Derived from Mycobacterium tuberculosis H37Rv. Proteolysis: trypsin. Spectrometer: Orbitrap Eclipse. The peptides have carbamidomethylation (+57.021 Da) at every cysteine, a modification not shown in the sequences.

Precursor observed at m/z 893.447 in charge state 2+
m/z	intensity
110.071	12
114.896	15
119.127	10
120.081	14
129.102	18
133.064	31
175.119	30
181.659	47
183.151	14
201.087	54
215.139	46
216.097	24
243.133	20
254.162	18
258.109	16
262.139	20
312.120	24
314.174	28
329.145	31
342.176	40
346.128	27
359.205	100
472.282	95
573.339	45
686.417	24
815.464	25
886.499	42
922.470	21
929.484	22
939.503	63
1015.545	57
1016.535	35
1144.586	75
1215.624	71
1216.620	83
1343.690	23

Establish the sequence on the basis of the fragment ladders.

With m/z 893.447 and charge 2+, the precursor has a neutral mass of 1784.879 Da.

In the y series, reading runs from the C-terminus and begins at water plus a proton (19.018):
y1 175.119: +156.101 = R
y3 359.205: +184.086 = perhaps P + S (order unknown)
y4 472.282: +113.077 = L/I
y5 573.339: +101.057 = T
y6 686.417: +113.078 = L/I
y7 815.464: +129.047 = E
y8 886.499: +71.035 = A
y9 1015.545: +129.046 = E
y10 1144.586: +129.041 = E
y11 1215.624: +71.038 = A
y12 1343.690: +128.066 = Q
Spacing between the final y ion and MH+: 442.20 = a stretch of undetermined residues

b ladder as read from the N-terminus, with a proton (1.007) as the base:
b2 243.133: +242.126 = perhaps E + L/I, or K + N (order unknown)
b3 314.174: +71.041 = A

b 314.174 plus y 1343.690 differs from the neutral mass plus two protons by 129.03 = E

So far the sequence reads [242.126]AEQAEEAELTL[184.086]R, with masses in place of the unread parts. Each L may be isoleucine.

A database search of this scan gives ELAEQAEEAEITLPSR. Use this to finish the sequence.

242.126: EL, 242.127 by calculation
184.086: PS, 184.085 by calculation
Whole peptide: calculated 1784.879 Da, measured 1784.879.

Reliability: near certain, 99%
What each peak is: 175.119 (y1), 201.087 (internal AE), 215.139 (a2), 243.133 (b2), 258.109 (internal EQ), 314.174 (b3), 329.145 (internal AEQ), 342.176 (y3-NH3), 359.205 (y3), 472.282 (y4), 573.339 (y5), 686.417 (y6), 815.464 (y7), 886.499 (y8), 1015.545 (y9), 1144.586 (y10), 1215.624 (y11), 1216.620 (y11+i), 1343.690 (y12)